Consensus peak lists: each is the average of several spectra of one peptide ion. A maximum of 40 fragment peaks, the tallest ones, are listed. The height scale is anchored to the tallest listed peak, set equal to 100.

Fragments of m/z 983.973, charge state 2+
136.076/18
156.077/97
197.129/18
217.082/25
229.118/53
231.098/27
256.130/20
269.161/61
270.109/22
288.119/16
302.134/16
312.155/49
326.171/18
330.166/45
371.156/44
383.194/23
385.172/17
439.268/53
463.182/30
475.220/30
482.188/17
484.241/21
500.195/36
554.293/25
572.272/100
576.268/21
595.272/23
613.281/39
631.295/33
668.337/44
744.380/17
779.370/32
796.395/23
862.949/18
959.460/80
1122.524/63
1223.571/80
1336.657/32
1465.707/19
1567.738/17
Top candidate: IDTATELTYYQNDGILH
Confidence: near certain, 99%
Next best: none found
PTMs: none | Formula: C87H131N21O31 | Theoretical neutral mass: 1965.9320 Da | Bond coverage: 13 of 16 | Protein: Aconitate hydratase A (acnA, P25516) | Organism: Escherichia coli
Marked peaks:
imm Y 136.076
y1 156.077
DT internal 217.082
b2 229.118
TE internal 231.098
y2 269.161
DTA-H2O internal 270.109
DTA internal 288.119
ATE internal 302.134
b3-H2O 312.155
b3 330.166
b4-H2O 383.194
y4 439.268
b5-H2O 484.241
y5 554.293
b6-H2O 613.281
b6 631.295
y6 668.337
b7 744.380
y7-NH3 779.370
y7 796.395
y8 959.460
y9 1122.524
y10 1223.571
y11 1336.657
y12 1465.707

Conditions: Taxonomy: Escherichia coli. Fragmentation was done with HCD.